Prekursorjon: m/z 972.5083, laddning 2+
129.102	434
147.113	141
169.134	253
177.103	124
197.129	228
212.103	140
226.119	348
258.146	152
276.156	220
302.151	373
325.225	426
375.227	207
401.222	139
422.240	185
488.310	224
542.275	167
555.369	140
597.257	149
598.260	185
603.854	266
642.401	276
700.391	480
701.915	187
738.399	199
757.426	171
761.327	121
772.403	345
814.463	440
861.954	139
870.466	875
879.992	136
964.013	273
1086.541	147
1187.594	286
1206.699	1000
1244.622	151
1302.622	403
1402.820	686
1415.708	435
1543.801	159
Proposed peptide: GFPVKLDTNGTNPDLVEK [99%]
Modified residues: none
Chemical formula: C86H138N22O29
Calculated mass: 1943.0000 Da
Explained intensity: 61%
Backbone bonds with an ion: 12 of 17
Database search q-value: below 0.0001
Protein's organism: Methanococcus maripaludis
Measured neutral mass: 1943.002 Da
Annotated peaks: 147.113 y1 +K, 276.156 y2 +E, 375.227 y3 +V, 488.310 y4 +L, 700.391 y6 +PD, 1086.541 y10, 1187.594 y11 +T, 1302.622 y12 +D, 1415.708 y13 +L, 1543.801 y14 +K, 772.403 y14++, 870.466 y16++ +PV, 302.151 b3 +GFP, 401.222 b4 +V, 642.401 b6 +KL, 757.426 b7 +D, 1244.622 b12, 129.102 y1-H2O, 258.146 y2-H2O, 861.954 y16-NH3++, 177.103 a2, 169.134 int(PV-CO), 197.129 int(PV), 212.103 int(NP), 325.225 int(PVK)
Likely also present: GKMPQPVPANANLAPLVAR [z=2] - 542.275 b5, 738.399 b7, 1206.699 y12, 1402.820 y14

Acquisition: Species listed for the study: Nitratidesulfovibrio vulgaris str. Hildenborough and Methanococcus maripaludis S2. Sample conditions: treatment: monoculture; material: whole cells; medium: CCMA medium, anaerobic, 37 °C; time: stationary phase. Protein digestion was performed with trypsin. Spectra were acquired by HCD fragmentation; the instrument was Orbitrap Exploris 480.